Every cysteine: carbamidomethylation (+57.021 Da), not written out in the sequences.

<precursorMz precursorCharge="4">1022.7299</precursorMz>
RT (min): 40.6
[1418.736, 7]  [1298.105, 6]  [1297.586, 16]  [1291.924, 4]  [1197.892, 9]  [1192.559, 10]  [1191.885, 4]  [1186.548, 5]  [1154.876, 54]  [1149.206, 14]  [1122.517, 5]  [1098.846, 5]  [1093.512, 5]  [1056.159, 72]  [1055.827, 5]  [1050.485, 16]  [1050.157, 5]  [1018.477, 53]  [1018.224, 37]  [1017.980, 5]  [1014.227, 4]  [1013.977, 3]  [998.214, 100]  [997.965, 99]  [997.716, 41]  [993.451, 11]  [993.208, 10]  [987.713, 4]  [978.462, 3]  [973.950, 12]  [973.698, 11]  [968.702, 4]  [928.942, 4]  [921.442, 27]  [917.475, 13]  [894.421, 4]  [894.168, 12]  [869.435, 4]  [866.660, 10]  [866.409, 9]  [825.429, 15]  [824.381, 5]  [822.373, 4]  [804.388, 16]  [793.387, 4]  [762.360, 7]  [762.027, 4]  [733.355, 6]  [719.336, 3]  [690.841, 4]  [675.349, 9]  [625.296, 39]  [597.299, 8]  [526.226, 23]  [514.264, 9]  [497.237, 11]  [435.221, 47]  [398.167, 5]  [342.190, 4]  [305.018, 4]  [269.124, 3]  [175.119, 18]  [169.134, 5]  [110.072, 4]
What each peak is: y1 +R 175.119; y6^2+ 342.190; y8 +GE 869.435; y8^2+ 435.221; y18^2+ 928.942; y22^3+ 762.027; y29^3+ 1056.159; y30^3+ +Q 1098.846; y31^3+ +A 1122.517; y32^3+ +P 1154.876; y37^3+ 1297.586; y38^4+ +P 997.716; b6 497.237; b7 +Q 625.296; b9 +PA 793.387; b10 +Q 921.442; a2 169.134; a7 597.299; precursor-H2O^4+ 1017.980; precursor-NH3^4+ 1018.224; int PNG 269.124; int PGGGE 398.167; int PGGGEQ 526.226; Imm-H 110.072; y22^3+ isotope 762.360; y38^4+ isotope 997.965; y38^4+ 2nd isotope 998.214; precursor-NH3^4+ isotope 1018.477
Match: VPGGGEQPAQPNGWQYHSPSRPGSTAFPSQDGETGGHRR via the M+1 peak
How sure: very likely, 90%
Alternative assignments: none
Modified residues: none; Share of listed intensity explained: 72%; Bonds covered: 12 of 38; Organism: Homo sapiens; Observed mass: 4086.890 Da (M+1 peak)

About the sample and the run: Origin (species): Homo sapiens. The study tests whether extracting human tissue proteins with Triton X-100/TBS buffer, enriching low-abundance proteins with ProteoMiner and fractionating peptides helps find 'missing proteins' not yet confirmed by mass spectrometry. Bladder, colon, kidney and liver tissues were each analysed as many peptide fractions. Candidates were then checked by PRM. Conditions of this sample: material: kidney tissue; method: LC-MS/MS, Q Exactive HF. Proteolytic enzyme: trypsin. Fragment ions were generated by HCD.